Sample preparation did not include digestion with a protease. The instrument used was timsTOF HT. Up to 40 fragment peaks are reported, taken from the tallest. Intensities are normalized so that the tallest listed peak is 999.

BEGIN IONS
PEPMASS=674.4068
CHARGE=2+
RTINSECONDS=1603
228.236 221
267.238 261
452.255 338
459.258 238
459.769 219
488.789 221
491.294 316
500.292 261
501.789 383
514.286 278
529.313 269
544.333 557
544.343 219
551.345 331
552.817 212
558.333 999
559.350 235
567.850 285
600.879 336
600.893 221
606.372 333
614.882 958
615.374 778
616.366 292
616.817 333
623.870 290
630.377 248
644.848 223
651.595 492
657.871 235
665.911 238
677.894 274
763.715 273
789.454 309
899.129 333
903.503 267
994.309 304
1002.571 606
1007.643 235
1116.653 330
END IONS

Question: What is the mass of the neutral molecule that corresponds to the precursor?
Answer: 1346.799 Da, the result of (m/z minus 1.00728) times 2.

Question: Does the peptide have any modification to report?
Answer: No reportable modification.

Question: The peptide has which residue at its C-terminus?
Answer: It is threonine (T).

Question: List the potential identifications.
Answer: VNEYKRIVLLT (very high)

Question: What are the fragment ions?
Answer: 452.255 is b7^2; 501.789 is b8^2; 558.333 is b9^2; 567.850 is y9^2; 614.882 is b10^2; 903.503 is b7; 1002.571 is b8

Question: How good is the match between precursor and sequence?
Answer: The mass error is +5.1 ppm, as the calculated m/z is 674.4034.